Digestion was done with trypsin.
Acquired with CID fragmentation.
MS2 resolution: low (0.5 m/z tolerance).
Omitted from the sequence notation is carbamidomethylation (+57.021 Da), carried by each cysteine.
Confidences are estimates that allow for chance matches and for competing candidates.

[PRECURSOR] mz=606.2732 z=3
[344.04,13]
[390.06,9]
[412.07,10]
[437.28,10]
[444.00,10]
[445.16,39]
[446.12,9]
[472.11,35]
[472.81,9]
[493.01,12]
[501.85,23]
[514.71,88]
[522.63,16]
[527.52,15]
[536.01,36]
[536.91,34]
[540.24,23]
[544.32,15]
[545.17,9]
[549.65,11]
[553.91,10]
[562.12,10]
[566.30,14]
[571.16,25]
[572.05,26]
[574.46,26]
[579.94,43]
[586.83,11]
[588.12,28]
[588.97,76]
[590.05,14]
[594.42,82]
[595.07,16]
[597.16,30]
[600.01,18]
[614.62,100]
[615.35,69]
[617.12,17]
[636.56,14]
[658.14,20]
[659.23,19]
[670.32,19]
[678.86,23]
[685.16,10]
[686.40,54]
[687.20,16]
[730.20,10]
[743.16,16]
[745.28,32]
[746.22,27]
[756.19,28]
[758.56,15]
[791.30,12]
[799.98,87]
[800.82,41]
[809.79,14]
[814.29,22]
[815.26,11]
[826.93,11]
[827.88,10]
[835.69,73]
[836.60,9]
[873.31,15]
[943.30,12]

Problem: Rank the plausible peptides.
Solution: METDPDGQQPEKAENK [probable]

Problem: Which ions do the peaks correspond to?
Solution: 390.06 y3; 472.11 y8 2+; 536.01 y9 2+; 501.85 b9 2+; 614.62 b11 2+; 678.86 b12 2+; 835.69 b15 2+

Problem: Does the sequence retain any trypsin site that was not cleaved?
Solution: The peptide has 1, after K12.

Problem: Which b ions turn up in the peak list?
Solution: b9, b11, b12 and b15.

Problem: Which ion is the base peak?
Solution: The peak at m/z 614.62 comes from b11 2+, that is, the first 11 residues (METDPDGQQPE), charge 2+.

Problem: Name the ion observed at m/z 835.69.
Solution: m/z 835.69 is due to b15 2+, that is, the first 15 residues (METDPDGQQPEKAEN), charge 2+.